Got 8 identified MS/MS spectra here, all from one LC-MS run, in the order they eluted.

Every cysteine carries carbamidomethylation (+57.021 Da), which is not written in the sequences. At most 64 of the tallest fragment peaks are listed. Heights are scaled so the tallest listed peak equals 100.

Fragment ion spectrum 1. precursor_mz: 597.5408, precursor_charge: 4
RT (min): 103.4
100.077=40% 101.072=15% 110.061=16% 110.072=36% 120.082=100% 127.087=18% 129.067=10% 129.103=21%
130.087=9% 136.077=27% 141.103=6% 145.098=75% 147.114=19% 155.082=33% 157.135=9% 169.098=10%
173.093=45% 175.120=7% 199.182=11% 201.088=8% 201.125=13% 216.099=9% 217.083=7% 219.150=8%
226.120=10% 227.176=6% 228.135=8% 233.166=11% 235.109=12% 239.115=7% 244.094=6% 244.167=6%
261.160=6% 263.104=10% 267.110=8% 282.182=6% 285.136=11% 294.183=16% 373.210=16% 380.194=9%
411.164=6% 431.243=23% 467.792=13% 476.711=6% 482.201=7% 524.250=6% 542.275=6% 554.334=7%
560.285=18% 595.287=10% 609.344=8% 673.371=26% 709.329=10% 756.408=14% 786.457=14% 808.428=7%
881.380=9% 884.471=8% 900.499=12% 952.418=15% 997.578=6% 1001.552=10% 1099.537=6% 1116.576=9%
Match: ATAGDTHLGGQDFDTNLLEHFK
Probability: 0.90
Not ruled out: none close
Precursor mass error: +6.3 ppm
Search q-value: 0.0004
Explained peaks:
100.077=40%(none) 101.072=15%(Imm-Q) 110.061=16%(none) 110.072=36%(Imm-H) 120.082=100%(Imm-F) 127.087=18%(none) 129.067=10%(internal AG) 129.103=21%(y_1-H2O+)
130.087=9%(y_1-NH3+) 136.077=27%(none) 141.103=6%(none) 145.098=75%(a_2+) 147.114=19%(y_1+) 155.082=33%(b_2-H2O+) 157.135=9%(none) 169.098=10%(none)
173.093=45%(b_2+) 175.120=7%(none) 199.182=11%(internal LL-CO) 201.088=8%(none) 201.125=13%(none) 216.099=9%(internal TN) 217.083=7%(internal DT) 219.150=8%(none)
226.120=10%(b_3-H2O+) 227.176=6%(internal LL) 228.135=8%(internal NL) 233.166=11%(none) 235.109=12%(internal DF-CO) 239.115=7%(internal TH) 244.094=6%(internal QD) 244.167=6%(none)
261.160=6%(none) 263.104=10%(internal DF) 267.110=8%(internal EH) 282.182=6%(none) 285.136=11%(internal HF) 294.183=16%(y_2+) 373.210=16%(none) 380.194=9%(internal LEH)
411.164=6%(internal GDTH) 431.243=23%(y_3+) 467.792=13%(none) 476.711=6%(none) 482.201=7%(none) 524.250=6%(none) 542.275=6%(y_4-H2O+) 554.334=7%(none)
560.285=18%(y_4+) 595.287=10%(none) 609.344=8%(none) 673.371=26%(y_5+) 709.329=10%(none) 756.408=14%(none) 786.457=14%(y_6+) 808.428=7%(none)
881.380=9%(none) 884.471=8%(none) 900.499=12%(y_7+) 952.418=15%(none) 997.578=6%(none) 1001.552=10%(y_8+) 1099.537=6%(none) 1116.576=9%(y_9+)

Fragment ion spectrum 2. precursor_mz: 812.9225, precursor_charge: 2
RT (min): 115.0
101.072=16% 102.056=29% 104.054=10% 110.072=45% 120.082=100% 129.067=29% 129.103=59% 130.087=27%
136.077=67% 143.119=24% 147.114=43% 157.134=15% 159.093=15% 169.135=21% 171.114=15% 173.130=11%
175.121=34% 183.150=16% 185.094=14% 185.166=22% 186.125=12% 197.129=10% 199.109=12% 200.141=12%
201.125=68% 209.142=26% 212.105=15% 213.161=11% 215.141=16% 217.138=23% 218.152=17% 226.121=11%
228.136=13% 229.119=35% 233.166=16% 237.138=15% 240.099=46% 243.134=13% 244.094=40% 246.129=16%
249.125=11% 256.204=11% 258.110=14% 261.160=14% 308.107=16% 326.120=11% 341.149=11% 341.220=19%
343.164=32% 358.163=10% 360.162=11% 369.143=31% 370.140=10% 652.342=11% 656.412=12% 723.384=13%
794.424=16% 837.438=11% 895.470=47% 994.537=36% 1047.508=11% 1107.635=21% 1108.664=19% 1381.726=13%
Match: IMDSALVTAALYSNR
Probability: 0.98
Not ruled out: none close
Precursor mass error: +0.9 ppm
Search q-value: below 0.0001
Explained peaks:
101.072=16%(none) 102.056=29%(none) 104.054=10%(Imm-M) 110.072=45%(none) 120.082=100%(none) 129.067=29%(none) 129.103=59%(none) 130.087=27%(none)
136.077=67%(Imm-Y) 143.119=24%(none) 147.114=43%(none) 157.134=15%(none) 159.093=15%(none) 169.135=21%(none) 171.114=15%(none) 173.130=11%(none)
175.121=34%(y_1+) 183.150=16%(none) 185.094=14%(none) 185.166=22%(none) 186.125=12%(none) 197.129=10%(none) 199.109=12%(none) 200.141=12%(none)
201.125=68%(none) 209.142=26%(none) 212.105=15%(none) 213.161=11%(none) 215.141=16%(none) 217.138=23%(a_2+) 218.152=17%(none) 226.121=11%(none)
228.136=13%(none) 229.119=35%(none) 233.166=16%(none) 237.138=15%(none) 240.099=46%(none) 243.134=13%(none) 244.094=40%(none) 246.129=16%(none)
249.125=11%(none) 256.204=11%(none) 258.110=14%(none) 261.160=14%(none) 308.107=16%(none) 326.120=11%(none) 341.149=11%(none) 341.220=19%(none)
343.164=32%(none) 358.163=10%(none) 360.162=11%(b_3+) 369.143=31%(none) 370.140=10%(none) 652.342=11%(y_5+) 656.412=12%(none) 723.384=13%(y_6+)
794.424=16%(y_7+) 837.438=11%(none) 895.470=47%(y_8+) 994.537=36%(y_9+) 1047.508=11%(none) 1107.635=21%(y_10+) 1108.664=19%(none) 1381.726=13%(none)

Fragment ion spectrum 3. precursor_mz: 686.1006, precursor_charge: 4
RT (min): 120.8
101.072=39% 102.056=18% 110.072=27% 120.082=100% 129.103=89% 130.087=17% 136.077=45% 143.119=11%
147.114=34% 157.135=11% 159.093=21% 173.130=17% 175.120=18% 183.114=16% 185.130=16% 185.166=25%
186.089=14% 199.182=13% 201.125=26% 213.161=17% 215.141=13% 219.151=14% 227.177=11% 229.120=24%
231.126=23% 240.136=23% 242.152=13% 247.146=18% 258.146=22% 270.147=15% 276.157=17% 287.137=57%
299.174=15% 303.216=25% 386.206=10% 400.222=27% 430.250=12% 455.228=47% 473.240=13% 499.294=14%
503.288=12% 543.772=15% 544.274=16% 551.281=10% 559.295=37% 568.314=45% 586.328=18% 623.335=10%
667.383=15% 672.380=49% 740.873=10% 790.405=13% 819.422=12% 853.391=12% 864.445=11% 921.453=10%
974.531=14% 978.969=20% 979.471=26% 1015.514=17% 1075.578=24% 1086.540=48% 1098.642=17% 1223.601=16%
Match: KAMVEILDDFVEKHPEELDNIEK
Probability: 0.99
Not ruled out: none close
Precursor mass error: +3.8 ppm
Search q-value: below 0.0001
Explained peaks:
101.072=39%(none) 102.056=18%(Imm-E) 110.072=27%(Imm-H) 120.082=100%(Imm-F) 129.103=89%(y_1-H2O+) 130.087=17%(y_1-NH3+) 136.077=45%(none) 143.119=11%(none)
147.114=34%(y_1+) 157.135=11%(none) 159.093=21%(none) 173.130=17%(none) 175.120=18%(none) 183.114=16%(b_2-NH3+) 185.130=16%(none) 185.166=25%(none)
186.089=14%(none) 199.182=13%(none) 201.125=26%(none) 213.161=17%(none) 215.141=13%(none) 219.151=14%(none) 227.177=11%(none) 229.120=24%(none)
231.126=23%(none) 240.136=23%(none) 242.152=13%(none) 247.146=18%(none) 258.146=22%(y_2-H2O+) 270.147=15%(none) 276.157=17%(y_2+) 287.137=57%(none)
299.174=15%(none) 303.216=25%(none) 386.206=10%(none) 400.222=27%(none) 430.250=12%(b_4+) 455.228=47%(none) 473.240=13%(none) 499.294=14%(none)
503.288=12%(y_4+) 543.772=15%(y_9++) 544.274=16%(y_9++ isotope) 551.281=10%(none) 559.295=37%(b_5+) 568.314=45%(none) 586.328=18%(none) 623.335=10%(none)
667.383=15%(none) 672.380=49%(b_6+) 740.873=10%(y_12++) 790.405=13%(y_13++) 819.422=12%(b_14-H2O++) 853.391=12%(none) 864.445=11%(none) 921.453=10%(y_15++)
974.531=14%(none) 978.969=20%(y_16++) 979.471=26%(y_16++ isotope) 1015.514=17%(b_9+) 1075.578=24%(none) 1086.540=48%(y_9+) 1098.642=17%(none) 1223.601=16%(y_10+)

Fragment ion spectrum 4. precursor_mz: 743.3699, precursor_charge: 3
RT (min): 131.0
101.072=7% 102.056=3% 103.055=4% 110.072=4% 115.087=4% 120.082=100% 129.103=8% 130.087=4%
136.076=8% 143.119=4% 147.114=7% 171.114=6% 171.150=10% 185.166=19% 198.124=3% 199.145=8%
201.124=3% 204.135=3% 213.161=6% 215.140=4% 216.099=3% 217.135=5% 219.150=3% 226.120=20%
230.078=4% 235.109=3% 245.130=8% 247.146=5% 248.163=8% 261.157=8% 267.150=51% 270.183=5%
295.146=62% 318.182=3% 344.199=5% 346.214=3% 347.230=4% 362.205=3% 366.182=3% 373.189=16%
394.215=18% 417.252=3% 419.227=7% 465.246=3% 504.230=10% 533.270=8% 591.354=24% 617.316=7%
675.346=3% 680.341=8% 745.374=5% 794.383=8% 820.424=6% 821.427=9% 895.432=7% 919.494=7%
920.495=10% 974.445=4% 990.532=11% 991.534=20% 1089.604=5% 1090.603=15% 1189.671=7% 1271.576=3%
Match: VIPQFMLQGGDFTNFNGTGGK
Probability: 0.99
Not ruled out: none close
Precursor mass error: +6.6 ppm
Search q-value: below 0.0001
Explained peaks:
101.072=7%(Imm-Q) 102.056=3%(none) 103.055=4%(none) 110.072=4%(none) 115.087=4%(none) 120.082=100%(Imm-F) 129.103=8%(y_1-H2O+) 130.087=4%(y_1-NH3+)
136.076=8%(none) 143.119=4%(none) 147.114=7%(y_1+) 171.114=6%(none) 171.150=10%(none) 185.166=19%(a_2+) 198.124=3%(none) 199.145=8%(none)
201.124=3%(none) 204.135=3%(y_2+) 213.161=6%(b_2+) 215.140=4%(none) 216.099=3%(internal GTG) 217.135=5%(none) 219.150=3%(none) 226.120=20%(none)
230.078=4%(internal GGD) 235.109=3%(none) 245.130=8%(none) 247.146=5%(none) 248.163=8%(none) 261.157=8%(y_3+) 267.150=51%(none) 270.183=5%(none)
295.146=62%(none) 318.182=3%(none) 344.199=5%(y_4-H2O+) 346.214=3%(none) 347.230=4%(none) 362.205=3%(y_4+) 366.182=3%(none) 373.189=16%(internal PQF)
394.215=18%(none) 417.252=3%(none) 419.227=7%(y_5+) 465.246=3%(none) 504.230=10%(internal PQFM) 533.270=8%(y_6+) 591.354=24%(none) 617.316=7%(internal PQFML)
675.346=3%(none) 680.341=8%(y_7+) 745.374=5%(internal PQFMLQ) 794.383=8%(y_8+) 820.424=6%(none) 821.427=9%(none) 895.432=7%(y_9+) 919.494=7%(none)
920.495=10%(none) 974.445=4%(none) 990.532=11%(none) 991.534=20%(none) 1089.604=5%(none) 1090.603=15%(none) 1189.671=7%(none) 1271.576=3%(y_13+)
Further peaks fit a co-eluting peptide: FFVVAVNDPFVTK/2 at m/z 741.91, with y_2+ (248.163), b_2+ (295.146), y_3+ (347.230), b_3+ (394.215), y_5+ (591.354), y_7+ (820.424), y_8+ (919.494), y_9+ (990.532), y_10+ (1089.604)

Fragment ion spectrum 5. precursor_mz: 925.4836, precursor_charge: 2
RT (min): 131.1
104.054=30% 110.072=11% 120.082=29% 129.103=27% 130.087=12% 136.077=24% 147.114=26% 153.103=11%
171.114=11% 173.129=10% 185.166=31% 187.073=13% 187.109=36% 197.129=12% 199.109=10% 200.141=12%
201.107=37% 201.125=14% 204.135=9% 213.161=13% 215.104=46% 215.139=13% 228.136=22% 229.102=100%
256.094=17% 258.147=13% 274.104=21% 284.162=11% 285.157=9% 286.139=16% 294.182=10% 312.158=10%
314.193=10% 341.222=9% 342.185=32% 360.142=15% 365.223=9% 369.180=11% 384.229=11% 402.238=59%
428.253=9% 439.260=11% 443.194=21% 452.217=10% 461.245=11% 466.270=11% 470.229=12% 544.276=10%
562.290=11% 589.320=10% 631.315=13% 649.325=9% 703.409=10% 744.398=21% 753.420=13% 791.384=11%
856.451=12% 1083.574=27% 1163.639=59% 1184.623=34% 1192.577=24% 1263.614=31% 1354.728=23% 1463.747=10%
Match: DVMPMIPTYVTSIPTGK
Probability: 0.90
Not ruled out: none close
Precursor mass error: +8.7 ppm
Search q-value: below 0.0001
Explained peaks:
104.054=30%(Imm-M) 110.072=11%(none) 120.082=29%(none) 129.103=27%(y_1-H2O+) 130.087=12%(y_1-NH3+) 136.077=24%(Imm-Y) 147.114=26%(y_1+) 153.103=11%(none)
171.114=11%(none) 173.129=10%(none) 185.166=31%(none) 187.073=13%(none) 187.109=36%(a_2+) 197.129=12%(none) 199.109=10%(none) 200.141=12%(none)
201.107=37%(none) 201.125=14%(none) 204.135=9%(y_2+) 213.161=13%(none) 215.104=46%(b_2+) 215.139=13%(none) 228.136=22%(none) 229.102=100%(none)
256.094=17%(none) 258.147=13%(none) 274.104=21%(none) 284.162=11%(none) 285.157=9%(none) 286.139=16%(none) 294.182=10%(none) 312.158=10%(none)
314.193=10%(none) 341.222=9%(none) 342.185=32%(internal PMI) 360.142=15%(internal MPM) 365.223=9%(none) 369.180=11%(none) 384.229=11%(y_4-H2O+) 402.238=59%(y_4+)
428.253=9%(none) 439.260=11%(none) 443.194=21%(b_4+) 452.217=10%(none) 461.245=11%(internal PTYV) 466.270=11%(none) 470.229=12%(none) 544.276=10%(none)
562.290=11%(internal PTYVT) 589.320=10%(none) 631.315=13%(none) 649.325=9%(internal PTYVTS) 703.409=10%(y_7+) 744.398=21%(y_14-NH3++) 753.420=13%(none) 791.384=11%(none)
856.451=12%(none) 1083.574=27%(none) 1163.639=59%(y_11+) 1184.623=34%(none) 1192.577=24%(none) 1263.614=31%(none) 1354.728=23%(none) 1463.747=10%(none)

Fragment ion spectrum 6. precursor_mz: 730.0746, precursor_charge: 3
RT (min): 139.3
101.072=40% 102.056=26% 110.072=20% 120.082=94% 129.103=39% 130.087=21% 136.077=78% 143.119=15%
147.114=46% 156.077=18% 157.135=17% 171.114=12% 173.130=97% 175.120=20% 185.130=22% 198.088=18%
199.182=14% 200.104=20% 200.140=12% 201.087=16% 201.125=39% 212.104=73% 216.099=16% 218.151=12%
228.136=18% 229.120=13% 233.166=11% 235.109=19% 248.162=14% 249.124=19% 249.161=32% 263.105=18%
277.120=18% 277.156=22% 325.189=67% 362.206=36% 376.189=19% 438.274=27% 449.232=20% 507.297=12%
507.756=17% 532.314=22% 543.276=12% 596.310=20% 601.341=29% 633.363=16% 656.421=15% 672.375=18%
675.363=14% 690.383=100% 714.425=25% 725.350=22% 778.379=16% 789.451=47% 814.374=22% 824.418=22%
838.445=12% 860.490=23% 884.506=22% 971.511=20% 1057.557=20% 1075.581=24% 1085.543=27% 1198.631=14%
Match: SLPNLLYLAQGGTAVGTGLNTK
Probability: 0.90
Not ruled out: none close
Precursor mass error: +5.5 ppm
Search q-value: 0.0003
Explained peaks:
101.072=40%(Imm-Q) 102.056=26%(none) 110.072=20%(none) 120.082=94%(none) 129.103=39%(y_1-H2O+) 130.087=21%(y_1-NH3+) 136.077=78%(Imm-Y) 143.119=15%(none)
147.114=46%(y_1+) 156.077=18%(none) 157.135=17%(none) 171.114=12%(none) 173.130=97%(a_2+) 175.120=20%(none) 185.130=22%(none) 198.088=18%(internal GGT-H2O)
199.182=14%(none) 200.104=20%(none) 200.140=12%(none) 201.087=16%(none) 201.125=39%(b_2+) 212.104=73%(none) 216.099=16%(internal GGT) 218.151=12%(none)
228.136=18%(internal AVG) 229.120=13%(none) 233.166=11%(none) 235.109=19%(none) 248.162=14%(y_2+) 249.124=19%(none) 249.161=32%(none) 263.105=18%(none)
277.120=18%(none) 277.156=22%(none) 325.189=67%(internal LPN) 362.206=36%(y_3+) 376.189=19%(none) 438.274=27%(internal LPNL) 449.232=20%(none) 507.297=12%(b_5-H2O+)
507.756=17%(none) 532.314=22%(y_5+) 543.276=12%(none) 596.310=20%(none) 601.341=29%(internal PNLLY) 633.363=16%(y_6+) 656.421=15%(none) 672.375=18%(y_7-H2O+)
675.363=14%(none) 690.383=100%(y_7+) 714.425=25%(internal PNLLYL) 725.350=22%(none) 778.379=16%(none) 789.451=47%(y_8+) 814.374=22%(none) 824.418=22%(none)
838.445=12%(none) 860.490=23%(y_9+) 884.506=22%(none) 971.511=20%(none) 1057.557=20%(none) 1075.581=24%(y_12+) 1085.543=27%(none) 1198.631=14%(none)

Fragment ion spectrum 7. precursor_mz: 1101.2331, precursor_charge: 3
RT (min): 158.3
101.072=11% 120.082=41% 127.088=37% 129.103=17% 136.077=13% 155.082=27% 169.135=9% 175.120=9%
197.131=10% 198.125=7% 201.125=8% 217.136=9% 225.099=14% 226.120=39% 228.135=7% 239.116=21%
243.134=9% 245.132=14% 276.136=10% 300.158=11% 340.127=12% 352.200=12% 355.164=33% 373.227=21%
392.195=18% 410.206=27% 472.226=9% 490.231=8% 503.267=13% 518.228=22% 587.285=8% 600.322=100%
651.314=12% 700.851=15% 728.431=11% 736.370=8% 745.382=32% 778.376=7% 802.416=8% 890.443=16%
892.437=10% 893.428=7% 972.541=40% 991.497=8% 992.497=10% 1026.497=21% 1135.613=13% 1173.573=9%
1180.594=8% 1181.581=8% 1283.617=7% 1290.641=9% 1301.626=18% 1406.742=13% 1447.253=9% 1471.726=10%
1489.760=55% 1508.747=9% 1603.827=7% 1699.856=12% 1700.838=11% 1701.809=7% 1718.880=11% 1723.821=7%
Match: GPPGTPYEGGLFQVAIDIPQEYPFKPPQMK
Probability: 0.85
Not ruled out: none close
Precursor mass error: +7.4 ppm
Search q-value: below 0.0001
Explained peaks:
101.072=11%(Imm-Q) 120.082=41%(Imm-F) 127.088=37%(a_2+) 129.103=17%(y_1-H2O+) 136.077=13%(Imm-Y) 155.082=27%(b_2+) 169.135=9%(none) 175.120=9%(none)
197.131=10%(none) 198.125=7%(internal PQ-CO) 201.125=8%(none) 217.136=9%(internal PF-CO) 225.099=14%(none) 226.120=39%(internal PQ) 228.135=7%(internal QV) 239.116=21%(none)
243.134=9%(none) 245.132=14%(internal PF) 276.136=10%(internal FQ) 300.158=11%(internal AID) 340.127=12%(none) 352.200=12%(none) 355.164=33%(internal PQE) 373.227=21%(internal PFK)
392.195=18%(b_5-H2O+) 410.206=27%(b_5+) 472.226=9%(none) 490.231=8%(none) 503.267=13%(y_4+) 518.228=22%(internal PQEY) 587.285=8%(none) 600.322=100%(y_5+)
651.314=12%(none) 700.851=15%(none) 728.431=11%(none) 736.370=8%(none) 745.382=32%(y_12++) 778.376=7%(none) 802.416=8%(none) 890.443=16%(none)
892.437=10%(none) 893.428=7%(none) 972.541=40%(y_8+) 991.497=8%(none) 992.497=10%(none) 1026.497=21%(b_11+) 1135.613=13%(y_9+) 1173.573=9%(b_12+)
1180.594=8%(none) 1181.581=8%(none) 1283.617=7%(b_13-H2O+) 1290.641=9%(none) 1301.626=18%(b_13+) 1406.742=13%(none) 1447.253=9%(none) 1471.726=10%(b_15+)
1489.760=55%(y_12+) 1508.747=9%(none) 1603.827=7%(none) 1699.856=12%(b_17+) 1700.838=11%(y_14-NH3+) 1701.809=7%(none) 1718.880=11%(none) 1723.821=7%(none)

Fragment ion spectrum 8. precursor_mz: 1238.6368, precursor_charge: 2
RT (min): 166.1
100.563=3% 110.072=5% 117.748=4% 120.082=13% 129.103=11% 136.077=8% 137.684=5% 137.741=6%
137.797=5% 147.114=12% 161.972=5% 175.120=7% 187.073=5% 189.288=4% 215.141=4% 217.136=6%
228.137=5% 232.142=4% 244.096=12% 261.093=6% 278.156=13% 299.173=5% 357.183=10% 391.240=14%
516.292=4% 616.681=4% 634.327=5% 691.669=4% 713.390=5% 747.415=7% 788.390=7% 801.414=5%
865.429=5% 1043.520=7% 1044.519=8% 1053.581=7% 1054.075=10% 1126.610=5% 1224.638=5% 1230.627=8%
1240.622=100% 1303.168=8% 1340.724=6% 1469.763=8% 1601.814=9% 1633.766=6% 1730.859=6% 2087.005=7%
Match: SAGESTVRPIQTLEMELNEIMK
Probability: 0.90
Not ruled out: none close
Precursor mass error: +9.7 ppm
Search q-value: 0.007
Explained peaks:
100.563=3%(none) 110.072=5%(none) 117.748=4%(none) 120.082=13%(none) 129.103=11%(y_1-H2O+) 136.077=8%(none) 137.684=5%(none) 137.741=6%(none)
137.797=5%(none) 147.114=12%(y_1+) 161.972=5%(none) 175.120=7%(none) 187.073=5%(none) 189.288=4%(none) 215.141=4%(none) 217.136=6%(none)
228.137=5%(none) 232.142=4%(none) 244.096=12%(none) 261.093=6%(none) 278.156=13%(y_2+) 299.173=5%(none) 357.183=10%(none) 391.240=14%(y_3+)
516.292=4%(none) 616.681=4%(none) 634.327=5%(y_5+) 691.669=4%(none) 713.390=5%(none) 747.415=7%(y_6+) 788.390=7%(b_8+) 801.414=5%(none)
865.429=5%(b_16++) 1043.520=7%(b_19++) 1044.519=8%(none) 1053.581=7%(none) 1054.075=10%(none) 1126.610=5%(b_11+) 1224.638=5%(none) 1230.627=8%(none)
1240.622=100%(none) 1303.168=8%(none) 1340.724=6%(b_13+) 1469.763=8%(b_14+) 1601.814=9%(none) 1633.766=6%(none) 1730.859=6%(none) 2087.005=7%(none)

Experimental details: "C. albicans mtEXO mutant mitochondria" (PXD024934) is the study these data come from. The sample originates from Candida albicans. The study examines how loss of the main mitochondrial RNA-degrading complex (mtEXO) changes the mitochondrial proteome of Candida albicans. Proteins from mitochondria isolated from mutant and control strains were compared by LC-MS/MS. Sample conditions: material: isolated mitochondria; extract: FASP trypsin digest. Proteins were digested with trypsin. Measured on LTQ Orbitrap Elite (HCD).